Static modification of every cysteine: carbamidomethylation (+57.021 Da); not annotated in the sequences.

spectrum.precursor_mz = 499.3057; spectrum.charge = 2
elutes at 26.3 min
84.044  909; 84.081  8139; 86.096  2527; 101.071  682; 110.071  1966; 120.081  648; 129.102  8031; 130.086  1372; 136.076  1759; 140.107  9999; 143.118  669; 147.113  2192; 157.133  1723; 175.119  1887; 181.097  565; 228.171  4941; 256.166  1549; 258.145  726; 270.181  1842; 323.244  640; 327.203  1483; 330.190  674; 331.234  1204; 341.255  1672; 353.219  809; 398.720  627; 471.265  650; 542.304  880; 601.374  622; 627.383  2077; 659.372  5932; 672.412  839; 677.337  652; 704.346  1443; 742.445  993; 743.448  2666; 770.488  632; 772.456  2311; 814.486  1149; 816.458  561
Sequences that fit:
1. K(prop)AAATPAK(prop)K (prob. 60%)
Observed mass: 996.597 Da
Ion assignments: 84.081 is imm. K-NH3 | 129.102 is y1-H2O | 130.086 is y1-NH3 | 147.113 is y1 | 157.133 is a1 | 228.171 is a2 | 256.166 is b2 | 327.203 is b3 | 331.234 is y2 | 742.445 is y7

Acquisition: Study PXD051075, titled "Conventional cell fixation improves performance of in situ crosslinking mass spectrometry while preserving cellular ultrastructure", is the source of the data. Species listed for the study: Escherichia coli and Homo sapiens. Sample conditions: strain: A549; material: cells; treatment: 4% formaldehyde fixation; dose: 1 mM labeling reagent; time: 30 min labeling; medium: Ham's F-12K with 10% FBS. Proteolytic enzyme: trypsin. Instrument: Orbitrap Eclipse (fragmentation by HCD).